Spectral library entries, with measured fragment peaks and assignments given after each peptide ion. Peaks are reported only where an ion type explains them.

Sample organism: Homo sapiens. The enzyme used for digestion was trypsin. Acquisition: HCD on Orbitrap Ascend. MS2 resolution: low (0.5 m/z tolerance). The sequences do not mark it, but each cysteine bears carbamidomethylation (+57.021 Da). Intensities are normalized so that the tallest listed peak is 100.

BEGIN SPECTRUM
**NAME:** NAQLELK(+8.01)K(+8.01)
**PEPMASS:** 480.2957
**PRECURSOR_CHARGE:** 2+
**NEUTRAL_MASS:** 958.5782
M/Z	rel_int	Annotation
155.1	47	y1
158.1	78	a2
186.1	36	b2
274.2	22	y2-17
291.2	34	y2
314.1	27	b3
404.2	43	y3
409.2	15	b4-18
471.5	55	parent-18^2+
515.3	23	y4-18
533.3	44	y4
646.5	92	y5
756.5	26	y6-18
774.6	100	y6
845.7	24	y7
END SPECTRUM
Match confidence: 0.99

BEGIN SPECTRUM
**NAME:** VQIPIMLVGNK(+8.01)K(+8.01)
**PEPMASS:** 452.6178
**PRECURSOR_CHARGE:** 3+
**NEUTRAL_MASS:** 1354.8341
M/Z	rel_int	Annotation
137.1	45	y1-18
155.1	14	y1
211.1	61	b2-17
228.1	82	b2
291.1	31	y2
341.2	24	b3
342.1	33	b6^2+
438.2	13	b4
462.3	59	y4
463.3	10	y4 isotope
508.3	97	y9^2+
551.3	21	b5
561.4	80	y5
562.4	11	y5 isotope
564.9	20	y10^2+
674.5	75	y6
682.4	16	b6
805.6	100	y7
806.5	9	y7 isotope
918.7	33	y8
1015.7	66	y9
END SPECTRUM
Match confidence: 0.99

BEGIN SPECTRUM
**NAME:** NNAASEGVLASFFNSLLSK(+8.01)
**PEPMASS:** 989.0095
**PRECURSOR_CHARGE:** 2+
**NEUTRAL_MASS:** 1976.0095
M/Z	rel_int	Annotation
212.1	47	b2-17
229.2	70	b2
242.1	76	y2
300.2	75	b3
355.2	49	y3
371.1	91	b4
468.3	45	y4
537.3	46	y5-18
561.3	50	y10^2+
669.5	58	y6
945.6	56	y8-18
1050.5	60	y9
1121.6	57	y10
1143.6	49	b12-18
1234.7	100	y11
1390.8	52	y13
END SPECTRUM
Match confidence: 0.99

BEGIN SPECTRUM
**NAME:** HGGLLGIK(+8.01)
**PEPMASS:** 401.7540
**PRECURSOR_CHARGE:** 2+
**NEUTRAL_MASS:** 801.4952
M/Z	rel_int	Annotation
137.1	100	y1-18
155.1	63	y1
195.0	29	b2
234.2	12	b3-18
252.1	20	b3
325.3	16	y3
365.2	36	b4
438.3	19	y4
478.3	13	b5
535.3	53	b6
665.5	30	y7
END SPECTRUM
Match confidence: 0.99